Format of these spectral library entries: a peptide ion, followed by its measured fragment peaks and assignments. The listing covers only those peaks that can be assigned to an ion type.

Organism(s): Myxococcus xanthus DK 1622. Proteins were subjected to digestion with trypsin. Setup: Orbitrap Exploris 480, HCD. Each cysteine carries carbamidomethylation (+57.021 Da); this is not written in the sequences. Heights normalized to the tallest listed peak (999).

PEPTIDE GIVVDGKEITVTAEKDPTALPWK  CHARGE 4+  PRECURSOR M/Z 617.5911
(430.246 | 999) y3
(678.862 | 876) y12^2+
(766.419 | 646) y21^3+
(812.465 | 600) y7
(700.373 | 589) y19^3+
(927.488 | 542) y8
(733.396 | 533) y20^3+
(270.181 | 474) b3
(728.398 | 387) y13^2+
(798.434 | 325) b8
(628.336 | 322) y11^2+
(779.421 | 309) y14^2+ iso1
(778.920 | 278) y14^2+
(662.032 | 274) y18^3+
(911.523 | 187) b9
(528.299 | 184) y9^2+
(333.194 | 167) y2
Estimated probability: 99%

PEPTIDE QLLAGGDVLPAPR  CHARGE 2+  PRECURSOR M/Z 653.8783
(881.484 | 999) y9
(952.523 | 925) y10
(644.875 | 842) precursor-H2O^2+
(1065.604 | 831) y11
(440.262 | 534) y4
(355.235 | 316) b3
(338.208 | 299) b3-NH3
(824.466 | 228) y8
(553.347 | 197) y5
(301.115 | 157) int AGGD
(272.172 | 140) y2
(409.245 | 119) b4-NH3
(337.223 | 117) b3-H2O
(638.313 | 96) b7-NH3
(408.258 | 67) b4-H2O
(310.212 | 59) int VLP
(343.208 | 47) y3
(466.263 | 43) b5-NH3
(426.270 | 39) b4
(255.145 | 37) y2-NH3
Estimated probability: 99%

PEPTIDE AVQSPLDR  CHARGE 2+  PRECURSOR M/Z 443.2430
(715.375 | 999) y6
(587.320 | 903) y5
(349.185 | 672) y6-H2O^2+
(500.284 | 638) y4
(250.645 | 407) y4^2+
(698.350 | 385) y6-NH3
(697.364 | 222) y6-H2O
(299.175 | 108) b3
(290.147 | 101) y2
Estimated probability: 95%